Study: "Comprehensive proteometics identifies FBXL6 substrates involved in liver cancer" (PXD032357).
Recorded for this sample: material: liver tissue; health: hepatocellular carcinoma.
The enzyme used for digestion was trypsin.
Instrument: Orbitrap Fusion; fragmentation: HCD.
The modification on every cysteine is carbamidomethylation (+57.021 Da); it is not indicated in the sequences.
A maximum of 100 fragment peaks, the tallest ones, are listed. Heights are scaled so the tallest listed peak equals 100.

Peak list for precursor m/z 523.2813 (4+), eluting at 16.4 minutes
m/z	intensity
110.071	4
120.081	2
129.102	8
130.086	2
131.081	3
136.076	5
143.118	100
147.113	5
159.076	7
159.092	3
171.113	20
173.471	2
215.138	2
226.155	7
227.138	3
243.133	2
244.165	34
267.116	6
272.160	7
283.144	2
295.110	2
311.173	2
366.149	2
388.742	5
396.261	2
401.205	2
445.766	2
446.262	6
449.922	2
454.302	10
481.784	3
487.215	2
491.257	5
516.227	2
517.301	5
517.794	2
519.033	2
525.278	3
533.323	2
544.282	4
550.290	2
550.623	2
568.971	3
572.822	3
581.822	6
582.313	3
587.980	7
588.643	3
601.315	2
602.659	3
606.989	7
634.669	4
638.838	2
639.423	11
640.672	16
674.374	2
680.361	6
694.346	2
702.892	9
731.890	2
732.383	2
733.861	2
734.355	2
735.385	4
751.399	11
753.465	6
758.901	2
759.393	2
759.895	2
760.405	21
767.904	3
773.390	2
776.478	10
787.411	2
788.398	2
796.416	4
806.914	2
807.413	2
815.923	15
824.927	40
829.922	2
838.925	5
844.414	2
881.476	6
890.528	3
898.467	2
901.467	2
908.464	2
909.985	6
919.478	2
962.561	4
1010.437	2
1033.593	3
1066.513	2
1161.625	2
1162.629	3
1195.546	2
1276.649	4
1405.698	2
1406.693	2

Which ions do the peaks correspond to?
110.07 Imm-H
129.10 y1-H2O
130.09 y1-NH3
131.08 int. TG-CO
143.12 a2
147.11 y1
159.08 int. TG
159.09 Imm-W
171.11 b2
215.14 int. IT
226.16 y2-H2O
227.14 y2-NH3
243.13 int. IE
244.17 y2
272.16 b3
311.17 b4-H2O
388.74 y7²⁺
396.26 int. GKPL
401.21 int. TGIE
454.30 y4
481.78 y8²⁺
487.22 int. EDK[GG]
517.30 y9²⁺
550.29 y13³⁺
550.62 y13³⁺ M+1
572.82 y10-H2O²⁺
581.82 y10²⁺
587.98 y14³⁺
606.99 y15³⁺
639.42 y6
640.67 y16³⁺
702.89 y11²⁺
751.40 y12-H2O²⁺
760.41 y12²⁺
776.48 y7
815.92 y13-H2O²⁺
824.93 y13²⁺
881.48 y14²⁺
901.47 y15-NH3²⁺
909.99 y15²⁺
962.56 y8
1033.59 y9
1162.63 y10

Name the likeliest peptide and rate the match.
1. GITGIEDK[GG]EAWHGKPLPK (confidence 0.99)
Likely interfering peptide: M[Oxidation]FASFPTTK (2+), giving b2 295.11, b3 366.15, y4 446.26, y6 680.36, y8 898.47